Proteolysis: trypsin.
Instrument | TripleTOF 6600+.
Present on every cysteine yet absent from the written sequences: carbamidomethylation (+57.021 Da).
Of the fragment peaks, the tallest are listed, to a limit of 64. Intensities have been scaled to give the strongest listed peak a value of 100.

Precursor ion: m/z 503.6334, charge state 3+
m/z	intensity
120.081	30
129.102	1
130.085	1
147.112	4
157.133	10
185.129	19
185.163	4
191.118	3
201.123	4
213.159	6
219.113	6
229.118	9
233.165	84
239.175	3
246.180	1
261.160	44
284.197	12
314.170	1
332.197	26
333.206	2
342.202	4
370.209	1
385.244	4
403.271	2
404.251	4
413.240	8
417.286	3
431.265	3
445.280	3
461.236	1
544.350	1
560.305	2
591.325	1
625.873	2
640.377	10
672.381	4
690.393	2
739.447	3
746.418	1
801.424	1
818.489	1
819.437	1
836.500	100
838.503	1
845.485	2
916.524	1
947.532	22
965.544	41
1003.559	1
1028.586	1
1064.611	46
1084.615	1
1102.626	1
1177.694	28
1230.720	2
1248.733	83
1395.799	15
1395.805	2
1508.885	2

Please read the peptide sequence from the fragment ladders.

Precursor record: m/z 503.6334 | charge 3+ | neutral mass 1507.878 Da.

y ladder from the C-terminus, baseline water + proton = 19.018:
y1 147.112: +128.094 = K
y2 246.180: +99.068 = V
y4 404.251: +158.071 = possibly A + S, or G + T (order not shown)
y6 640.377: +236.126 = possibly H + V (order not shown)
y7 739.447: +99.070 = V
y8 836.500: +97.053 = P
y9 965.544: +129.044 = E
y10 1064.611: +99.067 = V
y11 1177.694: +113.083 = L/I
y12 1248.733: +71.039 = A
y13 1395.799: +147.066 = F
Interval from the last y ion to the full peptide (MH+): 113.09 = L/I

From a start of one proton (1.007), the b ions read from the N-terminal end:
b2 261.160: +260.153 = possibly F + L/I (order not shown)
b3 332.197: +71.037 = A
b4 445.280: +113.083 = L/I
b5 544.350: +99.070 = V

That gives LFALVEPV{236.126}{158.071}VK; these steps do not settle the rest. Mass does not tell L from I, so L stands for either.

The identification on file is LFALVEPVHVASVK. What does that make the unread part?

HV weighs 236.127, for the gap of 236.126.
AS weighs 158.069, for the gap of 158.071.
The peptide's calculated mass is 1507.876 Da.

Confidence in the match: firm
What each peak is: imm(F) 120.081 | y1-H2O 129.102 | y1-NH3 130.085 | y1 147.112 | internal AL-CO 157.133 | internal AL 185.129 | internal LV-CO 185.163 | internal FA-CO 191.118 | internal VE-CO 201.123 | internal LV 213.159 | internal FA 219.113 | internal VE 229.118 | a2 233.165 | y2 246.180 | b2 261.160 | internal ALV 284.197 | b3 332.197 | internal LVE 342.202 | y4 404.251 | internal ALVE 413.240 | a4 417.286 | internal FALV 431.265 | b4 445.280 | b5 544.350 | internal PVHVAS 591.325 | y6 640.377 | y7 739.447 | y8-H2O 818.489 | y8 836.500 | y9-H2O 947.532 | y9 965.544 | y10 1064.611 | y11 1177.694 | y12-H2O 1230.720 | y12 1248.733 | y13 1395.799 | p 1508.885